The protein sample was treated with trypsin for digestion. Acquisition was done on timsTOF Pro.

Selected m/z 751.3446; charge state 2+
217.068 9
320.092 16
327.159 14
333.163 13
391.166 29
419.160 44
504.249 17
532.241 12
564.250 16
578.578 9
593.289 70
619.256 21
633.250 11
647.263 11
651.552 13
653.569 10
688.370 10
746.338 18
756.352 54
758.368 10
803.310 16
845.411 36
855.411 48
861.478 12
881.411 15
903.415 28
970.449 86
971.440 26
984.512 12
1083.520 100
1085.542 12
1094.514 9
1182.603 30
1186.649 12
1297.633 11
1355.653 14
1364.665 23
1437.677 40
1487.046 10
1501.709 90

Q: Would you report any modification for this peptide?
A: Yes, specifically oxidation on M1.

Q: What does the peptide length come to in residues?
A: Peptide length = 13 residues.

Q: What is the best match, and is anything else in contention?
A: M[Oxidation]GDVIDVYPYEGK - 0.99

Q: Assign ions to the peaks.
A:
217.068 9 ?
320.092 16 b3
327.159 14 ?
333.163 13 ?
391.166 29 a4
419.160 44 b4
504.249 17 a5
532.241 12 b5
564.250 16 ?
578.578 9 ?
593.289 70 y5
619.256 21 ?
633.250 11 ?
647.263 11 b6
651.552 13 ?
653.569 10 ?
688.370 10 ?
746.338 18 b7
756.352 54 y6
758.368 10 ?
803.310 16 ?
845.411 36 ?
855.411 48 y7
861.478 12 ?
881.411 15 ?
903.415 28 ?
970.449 86 y8
971.440 26 ?
984.512 12 ?
1083.520 100 y9
1085.542 12 ?
1094.514 9 ?
1182.603 30 y10
1186.649 12 ?
1297.633 11 y11
1355.653 14 ?
1364.665 23 ?
1437.677 40 ?
1487.046 10 ?
1501.709 90 ?

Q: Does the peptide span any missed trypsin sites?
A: It has none.

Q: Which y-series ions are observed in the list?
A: y5, y6, y7, y8, y9, y10 and y11.

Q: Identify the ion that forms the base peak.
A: The ion observed at m/z 1083.520 is y9. It represents the last 9 residues (IDVYPYEGK), charge 1+.

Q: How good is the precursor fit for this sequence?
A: The calculated m/z equals 751.3476; accordingly, the error equals -4.0 ppm.